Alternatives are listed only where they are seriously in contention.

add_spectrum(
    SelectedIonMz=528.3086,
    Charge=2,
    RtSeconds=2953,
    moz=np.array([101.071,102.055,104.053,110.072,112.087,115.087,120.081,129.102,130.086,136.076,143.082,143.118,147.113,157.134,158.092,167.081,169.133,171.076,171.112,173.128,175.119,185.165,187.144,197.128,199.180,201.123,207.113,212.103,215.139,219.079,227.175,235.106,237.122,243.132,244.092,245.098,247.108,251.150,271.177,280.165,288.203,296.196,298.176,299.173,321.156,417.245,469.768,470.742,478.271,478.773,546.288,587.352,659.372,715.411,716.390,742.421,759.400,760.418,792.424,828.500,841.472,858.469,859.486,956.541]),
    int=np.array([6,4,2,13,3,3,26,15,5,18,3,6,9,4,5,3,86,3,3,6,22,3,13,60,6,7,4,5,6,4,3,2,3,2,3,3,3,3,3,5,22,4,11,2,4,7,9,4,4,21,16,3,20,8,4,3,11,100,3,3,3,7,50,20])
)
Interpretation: VPVTLEEIR
Confidence: confident
Lower-ranked matches: -
PTMs: none
Precursor error: +0.4 ppm
Explained intensity: 70%
Peak annotations: 102.055 = imm(E); 112.087 = imm(R-NH3); 158.092 = y1-NH3; 169.133 = a2; 173.128 = internal VT-CO; 175.119 = y1; 187.144 = internal TL-CO; 197.128 = b2; 201.123 = internal VT; 215.139 = internal TL; 243.132 = internal LE; 271.177 = y2-NH3; 280.165 = internal PVT-H2O; 288.203 = y2; 296.196 = b3; 298.176 = internal PVT; 417.245 = y3; 469.768 = y8-H2O++; 478.773 = y8++; 546.288 = y4; 659.372 = y5; 760.418 = y6; 841.472 = y7-H2O; 859.486 = y7; 956.541 = y8

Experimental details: organism=Drosophila melanogaster. Proteins were digested with trypsin. Precursors were fragmented using HCD; instrument: Q Exactive.